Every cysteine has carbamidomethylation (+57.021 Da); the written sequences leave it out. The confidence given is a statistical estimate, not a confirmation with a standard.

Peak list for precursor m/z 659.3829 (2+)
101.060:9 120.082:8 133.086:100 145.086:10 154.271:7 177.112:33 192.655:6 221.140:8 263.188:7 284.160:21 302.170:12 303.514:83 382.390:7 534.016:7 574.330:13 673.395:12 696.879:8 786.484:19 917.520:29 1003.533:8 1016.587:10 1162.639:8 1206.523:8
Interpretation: STLVMLVSALAGR
Confidence: 90%
Elemental formula: C57H104N16O17S | Error: +2.0 ppm | Matched intensity: 27% | Backbone bonds with an ion: 5 of 12 | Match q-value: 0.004 | Precursor neutral mass: 1316.751 Da | Stretches of unproven order: S1-L3, S8-R13
Peak identities: 284.160 b(3)-H2O; 302.170 b(3); 574.330 y(6); 673.395 y(7); 786.484 y(8); 917.520 y(9); 1016.587 y(10)

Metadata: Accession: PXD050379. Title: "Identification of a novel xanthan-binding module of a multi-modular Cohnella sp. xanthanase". Material from Cohnella sp. was analysed. Sample conditions: strain: 56 VKM B-36720; genome: JAZDQE000000000; material: culture supernatant (secretome); extract: in-gel tryptic digest. Cleavage enzyme: trypsin. Fragment spectra were generated by HCD and measured on Q Exactive HF.